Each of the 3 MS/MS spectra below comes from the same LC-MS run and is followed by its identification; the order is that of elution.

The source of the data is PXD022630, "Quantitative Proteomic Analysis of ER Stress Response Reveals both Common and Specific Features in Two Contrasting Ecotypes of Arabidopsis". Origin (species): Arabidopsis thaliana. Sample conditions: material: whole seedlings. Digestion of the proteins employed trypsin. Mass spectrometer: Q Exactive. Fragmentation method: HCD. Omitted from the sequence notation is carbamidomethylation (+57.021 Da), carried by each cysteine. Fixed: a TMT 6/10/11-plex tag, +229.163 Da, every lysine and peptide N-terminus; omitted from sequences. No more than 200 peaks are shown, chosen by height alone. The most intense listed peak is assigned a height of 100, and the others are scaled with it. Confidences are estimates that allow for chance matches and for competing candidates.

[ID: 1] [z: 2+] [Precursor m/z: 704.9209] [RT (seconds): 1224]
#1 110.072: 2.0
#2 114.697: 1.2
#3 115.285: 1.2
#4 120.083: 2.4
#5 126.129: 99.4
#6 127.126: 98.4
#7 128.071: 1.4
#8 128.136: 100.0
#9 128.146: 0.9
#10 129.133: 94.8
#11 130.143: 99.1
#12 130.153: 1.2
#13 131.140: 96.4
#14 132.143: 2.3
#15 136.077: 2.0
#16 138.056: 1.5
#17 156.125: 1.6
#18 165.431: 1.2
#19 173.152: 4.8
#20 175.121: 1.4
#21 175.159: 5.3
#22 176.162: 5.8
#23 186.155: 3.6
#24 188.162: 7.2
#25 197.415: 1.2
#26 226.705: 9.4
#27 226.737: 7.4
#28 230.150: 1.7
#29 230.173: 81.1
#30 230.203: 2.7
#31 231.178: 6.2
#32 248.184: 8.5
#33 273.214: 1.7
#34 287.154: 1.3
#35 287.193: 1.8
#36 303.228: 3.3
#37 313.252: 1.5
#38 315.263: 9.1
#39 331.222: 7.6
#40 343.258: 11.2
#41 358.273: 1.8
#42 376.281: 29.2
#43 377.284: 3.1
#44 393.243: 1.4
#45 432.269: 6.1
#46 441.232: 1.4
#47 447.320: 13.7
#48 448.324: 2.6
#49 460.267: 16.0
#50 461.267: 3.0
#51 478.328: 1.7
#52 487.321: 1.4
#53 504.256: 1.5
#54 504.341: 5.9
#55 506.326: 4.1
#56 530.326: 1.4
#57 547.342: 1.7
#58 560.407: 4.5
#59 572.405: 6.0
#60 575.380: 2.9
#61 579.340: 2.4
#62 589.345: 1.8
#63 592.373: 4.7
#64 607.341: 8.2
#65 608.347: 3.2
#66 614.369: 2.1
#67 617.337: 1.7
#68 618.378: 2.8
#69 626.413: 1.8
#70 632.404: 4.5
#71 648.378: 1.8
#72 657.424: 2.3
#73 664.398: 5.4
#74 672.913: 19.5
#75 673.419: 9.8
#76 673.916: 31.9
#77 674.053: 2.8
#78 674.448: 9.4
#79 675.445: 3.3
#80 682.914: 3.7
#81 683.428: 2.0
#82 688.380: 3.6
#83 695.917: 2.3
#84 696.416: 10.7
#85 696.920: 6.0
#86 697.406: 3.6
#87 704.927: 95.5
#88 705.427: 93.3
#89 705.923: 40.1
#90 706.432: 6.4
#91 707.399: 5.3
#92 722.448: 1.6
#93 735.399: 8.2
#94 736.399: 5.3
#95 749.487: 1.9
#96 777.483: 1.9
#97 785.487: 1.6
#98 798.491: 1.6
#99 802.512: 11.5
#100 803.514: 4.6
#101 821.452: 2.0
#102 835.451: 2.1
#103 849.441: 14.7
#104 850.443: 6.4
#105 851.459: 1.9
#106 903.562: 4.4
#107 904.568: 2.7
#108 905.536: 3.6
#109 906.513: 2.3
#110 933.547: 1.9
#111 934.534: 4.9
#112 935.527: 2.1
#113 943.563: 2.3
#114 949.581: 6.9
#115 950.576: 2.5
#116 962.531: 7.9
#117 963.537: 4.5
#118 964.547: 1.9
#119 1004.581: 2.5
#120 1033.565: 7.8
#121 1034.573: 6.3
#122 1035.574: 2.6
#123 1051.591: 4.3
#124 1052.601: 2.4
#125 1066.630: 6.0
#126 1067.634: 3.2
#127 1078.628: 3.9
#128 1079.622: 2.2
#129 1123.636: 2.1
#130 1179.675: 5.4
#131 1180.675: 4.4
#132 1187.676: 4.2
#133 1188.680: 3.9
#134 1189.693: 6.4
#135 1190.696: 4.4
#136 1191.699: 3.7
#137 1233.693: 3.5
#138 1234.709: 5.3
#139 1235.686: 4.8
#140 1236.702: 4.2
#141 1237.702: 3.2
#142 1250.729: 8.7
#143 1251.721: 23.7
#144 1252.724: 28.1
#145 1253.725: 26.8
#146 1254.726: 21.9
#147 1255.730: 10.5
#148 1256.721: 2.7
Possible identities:
* TEFQNLAK - confident, 99%
Calculated monoisotopic mass: 1407.8128 Da; Backbone bonds with an ion: 7 of 7; Organism: Arabidopsis thaliana; Measured neutral mass: 1407.827 Da; Residues whose order the peaks leave open: none
Annotated peaks:
- 120.083: F immonium
- 126.129: reporter ion
- 127.126: reporter ion
- 128.136: reporter ion
- 129.133: reporter ion
- 130.143: reporter ion
- 131.140: reporter ion
- 132.143: reporter ion isotope
- 230.173: intact tag
- 231.178: intact tag isotope
- 303.228: a1
- 331.222: b1
- 358.273: y1-18
- 376.281: y1
- 377.284: y1 isotope
- 393.243: y5-17^2
- 432.269: a2
- 447.320: y2
- 448.324: y2 isotope
- 460.267: b2
- 461.267: b2 isotope
- 560.407: y3
- 579.340: a3
- 607.341: b3
- 608.347: b3 isotope
- 657.424: y4-17
- 674.448: y4
- 675.445: y4 isotope
- 695.917: precursor-18^2
- 696.416: precursor-17^2
- 696.920: precursor-17^2 isotope
- 704.927: precursor^2
- 705.427: precursor^2 isotope
- 705.923: precursor^2 2nd isotope
- 706.432: precursor^2 3rd isotope
- 707.399: a4
- 735.399: b4
- 736.399: b4 isotope
- 785.487: y5-17
- 802.512: y5
- 803.514: y5 isotope
- 821.452: a5
- 849.441: b5
- 850.443: b5 isotope
- 851.459: b5 2nd isotope
- 934.534: a6
- 935.527: a6 isotope
- 949.581: y6
- 950.576: y6 isotope
- 962.531: b6
- 963.537: b6 isotope
- 964.547: b6 2nd isotope
- 1033.565: b7
- 1034.573: b7 isotope
- 1035.574: b7 2nd isotope
- 1078.628: y7
- 1079.622: y7 isotope

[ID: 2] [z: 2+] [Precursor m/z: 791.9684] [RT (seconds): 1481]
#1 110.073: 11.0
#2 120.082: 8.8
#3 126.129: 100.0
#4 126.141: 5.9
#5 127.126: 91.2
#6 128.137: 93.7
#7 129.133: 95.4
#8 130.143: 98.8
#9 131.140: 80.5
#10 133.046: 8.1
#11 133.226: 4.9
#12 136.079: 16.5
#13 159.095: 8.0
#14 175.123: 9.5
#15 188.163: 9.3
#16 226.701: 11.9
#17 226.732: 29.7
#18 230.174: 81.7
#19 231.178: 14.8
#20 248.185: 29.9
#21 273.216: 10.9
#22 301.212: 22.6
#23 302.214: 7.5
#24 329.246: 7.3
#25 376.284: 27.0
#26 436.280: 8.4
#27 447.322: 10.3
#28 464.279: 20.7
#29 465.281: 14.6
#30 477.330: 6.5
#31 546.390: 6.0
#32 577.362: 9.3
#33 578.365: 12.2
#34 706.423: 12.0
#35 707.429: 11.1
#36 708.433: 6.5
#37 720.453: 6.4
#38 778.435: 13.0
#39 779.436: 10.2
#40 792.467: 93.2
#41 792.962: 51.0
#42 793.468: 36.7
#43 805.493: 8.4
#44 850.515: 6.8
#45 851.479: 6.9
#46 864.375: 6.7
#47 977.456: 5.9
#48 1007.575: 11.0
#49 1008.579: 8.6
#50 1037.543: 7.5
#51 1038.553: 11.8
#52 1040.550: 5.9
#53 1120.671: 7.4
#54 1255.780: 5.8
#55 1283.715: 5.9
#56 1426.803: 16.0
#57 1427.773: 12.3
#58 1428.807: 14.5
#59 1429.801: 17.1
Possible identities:
* AYLSNVCVAK - confident, 99%
Calculated monoisotopic mass: 1581.8954 Da; Backbone bonds with an ion: 8 of 9; Measured neutral mass: 1581.922 Da; Residues whose order the peaks leave open: S4-N5
Annotated peaks:
- 126.129: reporter ion
- 127.126: reporter ion
- 128.137: reporter ion
- 129.133: reporter ion
- 130.143: reporter ion
- 131.140: reporter ion
- 133.046: C(cam) immonium
- 136.079: Y immonium
- 230.174: intact tag
- 231.178: intact tag isotope
- 273.216: a1
- 301.212: b1
- 302.214: b1 isotope
- 376.284: y1
- 436.280: a2
- 447.322: y2
- 464.279: b2
- 546.390: y3
- 577.362: b3
- 706.423: y4
- 707.429: y4 isotope
- 708.433: y4 2nd isotope
- 778.435: b5
- 779.436: b5 isotope
- 805.493: y5
- 1037.543: b7

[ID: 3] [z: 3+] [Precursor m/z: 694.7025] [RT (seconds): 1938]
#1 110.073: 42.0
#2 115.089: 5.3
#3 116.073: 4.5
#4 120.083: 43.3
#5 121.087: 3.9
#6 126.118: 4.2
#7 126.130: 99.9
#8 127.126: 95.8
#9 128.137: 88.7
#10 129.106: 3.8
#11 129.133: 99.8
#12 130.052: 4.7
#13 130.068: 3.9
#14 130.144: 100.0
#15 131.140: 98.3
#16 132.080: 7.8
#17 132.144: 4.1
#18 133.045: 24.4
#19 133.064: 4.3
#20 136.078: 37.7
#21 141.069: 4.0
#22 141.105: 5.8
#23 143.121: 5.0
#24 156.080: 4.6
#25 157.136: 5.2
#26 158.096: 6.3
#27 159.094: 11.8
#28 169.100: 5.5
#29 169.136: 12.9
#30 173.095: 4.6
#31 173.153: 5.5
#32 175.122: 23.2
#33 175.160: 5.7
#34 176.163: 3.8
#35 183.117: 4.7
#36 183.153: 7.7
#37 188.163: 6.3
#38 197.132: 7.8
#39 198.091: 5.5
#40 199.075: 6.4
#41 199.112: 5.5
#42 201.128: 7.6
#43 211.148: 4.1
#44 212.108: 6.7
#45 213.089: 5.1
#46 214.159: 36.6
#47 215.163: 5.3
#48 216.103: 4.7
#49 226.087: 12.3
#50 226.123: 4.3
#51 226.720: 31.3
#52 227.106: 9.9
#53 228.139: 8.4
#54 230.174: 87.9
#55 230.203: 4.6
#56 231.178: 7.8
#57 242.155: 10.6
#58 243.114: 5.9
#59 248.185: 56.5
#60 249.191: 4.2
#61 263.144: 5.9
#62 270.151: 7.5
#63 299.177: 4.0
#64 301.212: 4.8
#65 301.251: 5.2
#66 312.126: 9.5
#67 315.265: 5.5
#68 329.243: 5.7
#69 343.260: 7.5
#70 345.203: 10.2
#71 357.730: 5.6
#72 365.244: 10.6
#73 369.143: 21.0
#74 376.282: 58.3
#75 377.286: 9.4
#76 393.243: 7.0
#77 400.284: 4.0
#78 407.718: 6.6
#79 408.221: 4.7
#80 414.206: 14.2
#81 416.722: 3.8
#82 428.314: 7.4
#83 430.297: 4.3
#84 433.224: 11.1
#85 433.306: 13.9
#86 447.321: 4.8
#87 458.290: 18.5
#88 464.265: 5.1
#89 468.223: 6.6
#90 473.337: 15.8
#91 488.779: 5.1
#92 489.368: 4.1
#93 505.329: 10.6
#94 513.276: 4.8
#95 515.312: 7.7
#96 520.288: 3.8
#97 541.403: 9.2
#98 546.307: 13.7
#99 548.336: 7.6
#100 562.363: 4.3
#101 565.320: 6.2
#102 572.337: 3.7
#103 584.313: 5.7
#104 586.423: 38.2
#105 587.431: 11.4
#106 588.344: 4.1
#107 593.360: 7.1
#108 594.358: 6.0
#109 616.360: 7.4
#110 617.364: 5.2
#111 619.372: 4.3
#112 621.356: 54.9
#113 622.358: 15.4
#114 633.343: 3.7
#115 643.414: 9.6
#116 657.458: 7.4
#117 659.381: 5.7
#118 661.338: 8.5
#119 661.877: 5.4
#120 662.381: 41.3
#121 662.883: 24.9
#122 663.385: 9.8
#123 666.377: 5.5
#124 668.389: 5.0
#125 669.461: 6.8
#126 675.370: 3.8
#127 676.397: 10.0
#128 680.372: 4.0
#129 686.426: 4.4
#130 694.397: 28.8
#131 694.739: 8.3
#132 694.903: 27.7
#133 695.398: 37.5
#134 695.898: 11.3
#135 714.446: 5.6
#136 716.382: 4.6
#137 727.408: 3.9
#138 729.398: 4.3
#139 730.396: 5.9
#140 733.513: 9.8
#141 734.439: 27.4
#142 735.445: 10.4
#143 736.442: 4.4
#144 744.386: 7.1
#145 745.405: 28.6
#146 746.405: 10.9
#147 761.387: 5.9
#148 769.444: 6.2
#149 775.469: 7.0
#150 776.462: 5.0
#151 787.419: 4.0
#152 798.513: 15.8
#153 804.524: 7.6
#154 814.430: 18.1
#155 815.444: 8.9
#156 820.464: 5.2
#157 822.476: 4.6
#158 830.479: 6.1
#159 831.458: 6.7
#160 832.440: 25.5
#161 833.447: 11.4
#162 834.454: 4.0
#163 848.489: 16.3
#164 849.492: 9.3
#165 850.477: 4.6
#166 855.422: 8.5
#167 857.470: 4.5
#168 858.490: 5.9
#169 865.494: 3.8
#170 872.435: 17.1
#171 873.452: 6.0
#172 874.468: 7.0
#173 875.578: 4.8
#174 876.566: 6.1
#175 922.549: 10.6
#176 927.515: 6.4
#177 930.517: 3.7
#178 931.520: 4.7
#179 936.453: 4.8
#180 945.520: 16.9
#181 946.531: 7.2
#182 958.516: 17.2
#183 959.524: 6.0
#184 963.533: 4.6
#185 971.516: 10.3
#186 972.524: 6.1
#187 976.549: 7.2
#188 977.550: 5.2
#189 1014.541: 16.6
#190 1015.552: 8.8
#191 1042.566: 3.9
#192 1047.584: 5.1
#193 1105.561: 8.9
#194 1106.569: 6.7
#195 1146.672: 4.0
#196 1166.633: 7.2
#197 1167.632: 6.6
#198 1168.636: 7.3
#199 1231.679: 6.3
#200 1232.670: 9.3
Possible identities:
* DLYINQAVQM[Oxidation]DISGNR - confident, 99%
Calculated monoisotopic mass: 2081.0414 Da; Backbone bonds with an ion: 11 of 15; Organism: Arabidopsis thaliana; Measured neutral mass: 2081.086 Da; Residues whose order the peaks leave open: V8-M10, S13-N15
Annotated peaks:
- 126.118: reporter ion
- 126.130: reporter ion
- 127.126: reporter ion
- 128.137: reporter ion
- 129.133: reporter ion
- 130.144: reporter ion
- 131.140: reporter ion
- 132.144: reporter ion isotope
- 136.078: Y immonium
- 158.096: y1-17
- 175.122: y1
- 230.174: intact tag
- 231.178: intact tag isotope
- 345.203: b1
- 430.297: a2
- 433.224: y4
- 458.290: b2
- 546.307: y5
- 593.360: a3
- 621.356: b3
- 622.358: b3 isotope
- 661.338: y6
- 734.439: b4
- 735.445: b4 isotope
- 736.442: b4 2nd isotope
- 744.386: y7-64
- 830.479: b5-18
- 831.458: b5-17
- 848.489: b5
- 849.492: b5 isotope
- 872.435: y8-64
- 873.452: y8-64 isotope
- 971.516: y9-64
- 972.524: y9-64 isotope
- 976.549: b6
- 977.550: b6 isotope
- 1047.584: b7